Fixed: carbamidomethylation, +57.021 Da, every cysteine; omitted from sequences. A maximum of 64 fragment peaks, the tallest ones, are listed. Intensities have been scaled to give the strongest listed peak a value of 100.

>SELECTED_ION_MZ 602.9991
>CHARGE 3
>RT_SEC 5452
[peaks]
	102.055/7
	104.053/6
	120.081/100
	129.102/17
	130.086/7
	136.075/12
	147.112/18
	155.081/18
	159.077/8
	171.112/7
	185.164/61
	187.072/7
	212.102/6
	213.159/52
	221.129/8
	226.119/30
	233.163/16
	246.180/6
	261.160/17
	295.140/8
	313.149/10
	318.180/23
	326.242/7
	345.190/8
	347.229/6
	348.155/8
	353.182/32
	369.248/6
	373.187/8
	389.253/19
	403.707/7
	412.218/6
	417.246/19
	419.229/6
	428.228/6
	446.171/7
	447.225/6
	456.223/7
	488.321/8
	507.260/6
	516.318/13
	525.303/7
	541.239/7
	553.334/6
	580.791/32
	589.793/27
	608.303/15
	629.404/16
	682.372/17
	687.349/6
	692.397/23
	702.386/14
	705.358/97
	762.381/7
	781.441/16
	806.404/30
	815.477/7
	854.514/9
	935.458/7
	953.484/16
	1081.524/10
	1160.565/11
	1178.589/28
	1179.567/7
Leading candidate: IVLFGVPGAFTPTCSIK (fairly confident)
Modifications: only the fixed ones
Molecular formula: C85H135N19O22S
Monoisotopic mass: 1805.9750 Da
Mass error: +0.3 ppm
Cleavages seen: 11 of 16
Ions assigned: 120.081 -> F immonium; 129.102 -> y_1-H2O; 130.086 -> y_1-NH3; 147.112 -> y_1; 155.081 -> internal-PG; 185.164 -> a_2; 213.159 -> b_2; 226.119 -> internal-PGA; 233.163 -> internal-LF-CO; 261.160 -> internal-LF; 318.180 -> internal-LFG; 326.242 -> b_3; 347.229 -> y_3; 353.182 -> y_6(2+); 373.187 -> internal-PGAF; 403.707 -> y_7(2+); 417.246 -> internal-VLFG; 446.171 -> internal-PTCS; 447.225 -> internal-FTPT; 507.260 -> y_4; 580.791 -> y_11-H2O(2+); 589.793 -> y_11(2+); 608.303 -> y_5; 629.404 -> b_6; 687.349 -> y_6-H2O; 705.358 -> y_6; 806.404 -> y_7; 854.514 -> b_9; 935.458 -> y_8-H2O; 953.484 -> y_8; 1081.524 -> y_10; 1160.565 -> y_11-H2O; 1178.589 -> y_11

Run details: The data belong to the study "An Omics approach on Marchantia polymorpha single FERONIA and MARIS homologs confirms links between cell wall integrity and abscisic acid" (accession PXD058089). This sample is of Marchantia polymorpha origin. The sample: run type: fraction series; material: thallus with rhizoids; pooled conditions: Tak-1, Tak-2, Mpfer-1, Mpmri-1; extract: strong cation exchange fractionation; fraction: SCX fraction 8. Protein cleavage by trypsin. Mass spectrometer Q Exactive Plus, fragmentation HCD.